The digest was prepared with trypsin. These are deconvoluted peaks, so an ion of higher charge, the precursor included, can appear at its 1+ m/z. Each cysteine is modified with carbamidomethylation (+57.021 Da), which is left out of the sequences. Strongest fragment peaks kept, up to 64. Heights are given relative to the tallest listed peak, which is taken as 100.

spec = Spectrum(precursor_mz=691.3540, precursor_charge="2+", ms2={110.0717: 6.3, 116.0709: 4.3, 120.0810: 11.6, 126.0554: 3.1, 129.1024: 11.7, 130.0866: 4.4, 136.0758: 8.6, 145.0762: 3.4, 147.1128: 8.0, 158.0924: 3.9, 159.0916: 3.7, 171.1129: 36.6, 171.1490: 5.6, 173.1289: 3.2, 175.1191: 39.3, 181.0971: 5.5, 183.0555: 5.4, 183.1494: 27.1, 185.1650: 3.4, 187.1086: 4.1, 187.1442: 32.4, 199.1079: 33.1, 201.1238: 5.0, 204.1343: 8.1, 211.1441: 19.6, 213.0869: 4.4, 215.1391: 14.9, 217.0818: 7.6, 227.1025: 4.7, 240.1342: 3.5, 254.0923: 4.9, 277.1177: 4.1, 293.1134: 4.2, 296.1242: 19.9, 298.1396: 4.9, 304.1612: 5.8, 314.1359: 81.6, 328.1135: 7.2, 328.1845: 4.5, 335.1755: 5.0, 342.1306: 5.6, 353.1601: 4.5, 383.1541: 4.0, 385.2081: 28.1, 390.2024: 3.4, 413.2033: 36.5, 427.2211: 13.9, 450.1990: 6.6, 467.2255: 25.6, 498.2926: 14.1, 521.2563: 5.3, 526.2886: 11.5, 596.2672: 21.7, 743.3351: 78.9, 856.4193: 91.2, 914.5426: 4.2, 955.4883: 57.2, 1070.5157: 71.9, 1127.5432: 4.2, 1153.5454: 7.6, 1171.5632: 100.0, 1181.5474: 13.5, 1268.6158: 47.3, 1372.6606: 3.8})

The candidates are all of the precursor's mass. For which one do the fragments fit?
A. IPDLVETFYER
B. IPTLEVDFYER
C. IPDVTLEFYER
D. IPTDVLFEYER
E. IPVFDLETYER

Best fit: D

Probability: 0.99
Fragment annotation: imm F at 120.08; imm Y at 136.08; y1-NH3 at 158.09; internal PT-CO at 171.11; y1 at 175.12; internal PT-H2O at 181.10; a2 at 183.15; internal PT at 199.11; b2 at 211.14; internal TD at 217.08; internal FE at 277.12; internal EY at 293.11; internal PTD-H2O at 296.12; y2 at 304.16; internal PTD at 314.14; internal DVL at 328.18; internal LFE at 390.20; internal PTDV at 413.20; b4 at 427.22; y3-NH3 at 450.20; y3 at 467.23; a5 at 498.29; b5 at 526.29; y4 at 596.27; y5 at 743.34; y6 at 856.42; y7 at 955.49; y8 at 1070.52; y9-H2O at 1153.55; y9 at 1171.56; y10 at 1268.62